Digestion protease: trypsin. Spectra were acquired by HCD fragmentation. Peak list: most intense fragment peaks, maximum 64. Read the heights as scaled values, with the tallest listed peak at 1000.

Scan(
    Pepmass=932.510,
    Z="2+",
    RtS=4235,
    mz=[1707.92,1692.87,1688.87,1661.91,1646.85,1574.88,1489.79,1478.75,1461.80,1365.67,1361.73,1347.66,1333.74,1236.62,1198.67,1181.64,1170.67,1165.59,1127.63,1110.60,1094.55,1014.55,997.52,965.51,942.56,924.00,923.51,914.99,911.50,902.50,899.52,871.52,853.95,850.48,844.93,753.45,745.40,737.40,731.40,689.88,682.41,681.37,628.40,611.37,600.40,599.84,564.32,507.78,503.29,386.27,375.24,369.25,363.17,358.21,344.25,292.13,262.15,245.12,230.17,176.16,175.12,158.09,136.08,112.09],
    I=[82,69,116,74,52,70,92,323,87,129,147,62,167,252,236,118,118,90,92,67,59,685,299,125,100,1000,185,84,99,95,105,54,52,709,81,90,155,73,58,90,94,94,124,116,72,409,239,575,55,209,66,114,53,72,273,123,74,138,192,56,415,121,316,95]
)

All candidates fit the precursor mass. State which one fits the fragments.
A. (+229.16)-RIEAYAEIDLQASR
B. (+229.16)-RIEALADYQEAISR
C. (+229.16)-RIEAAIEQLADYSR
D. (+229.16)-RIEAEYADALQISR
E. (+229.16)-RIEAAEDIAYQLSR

E: (+229.16)-RIEAAEDIAYQLSR. b and y ions with a match: 8 for A, 11 for B, 9 for C, 14 for D and 25 for E.

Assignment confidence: very high, 99%
Assigned peaks:
  924.00 p-NH3++
  850.48 y7
  1014.55 b7
  507.78 b7++
  175.12 y1
  599.84 b9++
  1478.75 y13
  136.08 imm(Y)
  997.52 b7-NH3
  1236.62 y11
  564.32 b8++
  1198.67 b9
  386.27 b1
  230.17 cleaved tag
  923.51 p-H2O++
  1333.74 a10
  745.40 b11++
  1361.73 b10
  245.12 y2-NH3
  1365.67 y12
  965.51 y8
  628.40 b3
  292.13 int. YQ
  158.09 y1-NH3
  1170.67 a9
  1181.64 b9-NH3
  611.37 b3-NH3
  899.52 b6
  112.09 imm(R-NH3)
  682.41 b4-NH3
  681.37 b10++
  1489.79 b11
  1127.63 b8
  1165.59 y10
  753.45 b5-NH3
  1461.80 a11
  262.15 y2
  737.40 y6
  600.40 a3
  358.21 y3-NH3
  1110.60 b8-NH3
  375.24 y3
  1347.66 y12-H2O
  1094.55 y9
  503.29 y4
  871.52 a6
  363.17 int. AYQ